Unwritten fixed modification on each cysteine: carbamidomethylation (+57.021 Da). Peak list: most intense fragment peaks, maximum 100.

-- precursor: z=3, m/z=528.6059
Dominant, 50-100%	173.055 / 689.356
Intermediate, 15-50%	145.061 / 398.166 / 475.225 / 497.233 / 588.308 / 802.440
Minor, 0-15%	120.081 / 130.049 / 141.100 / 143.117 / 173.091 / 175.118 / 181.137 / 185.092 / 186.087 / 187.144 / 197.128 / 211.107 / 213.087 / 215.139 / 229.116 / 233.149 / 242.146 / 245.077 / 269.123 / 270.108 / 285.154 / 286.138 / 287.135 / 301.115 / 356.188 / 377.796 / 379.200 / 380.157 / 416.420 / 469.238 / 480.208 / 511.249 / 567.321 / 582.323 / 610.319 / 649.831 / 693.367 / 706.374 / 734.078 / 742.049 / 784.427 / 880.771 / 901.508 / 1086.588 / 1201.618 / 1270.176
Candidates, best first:
* (carb)-ELPDGQVITIGNER, 0.99
Molecular formula: C66H110N20O25
Calculated mass: 1582.7951 Da
Observed mass: 1582.796 Da
Order not fixed by the main ion series: G5-Q6, G11-E13
Marked peaks: a_1 (145.061) | b_1 (173.055) | y_1 (175.118) | PD-CO internal (185.092) | GQ internal (186.087) | IT-CO internal (187.144) | IT-H2O internal (197.128) | PD internal (213.087) | IT internal (215.139) | PDG internal (270.108) | GQV internal (285.154) | b_2 (286.138) | y_2-NH3 (287.135) | DGQ internal (301.115) | PDGQ internal (398.166) | y_4 (475.225) | b_4-H2O (480.208) | PDGQV internal (497.233) | y_5 (588.308) | PDGQVI internal (610.319) | y_12++ (649.831) | y_6 (689.356) | y_13++ (706.374) | y_7-H2O (784.427) | y_7 (802.440) | y_8 (901.508) | y_10 (1086.588) | y_11 (1201.618)

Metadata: The analysed material came from Homo sapiens. Conditions of this sample: strain: HCA2-hTert; material: primary fibroblasts; genotype: wild type; treatment: heavy SILAC labeling (13C6 Arg, 13C6 Lys); time: 4 days of labeling; medium: SILAC MEM with 15% dialyzed FBS; setting: confluent quiescent culture; fraction: 2. The fragmentation method was HCD.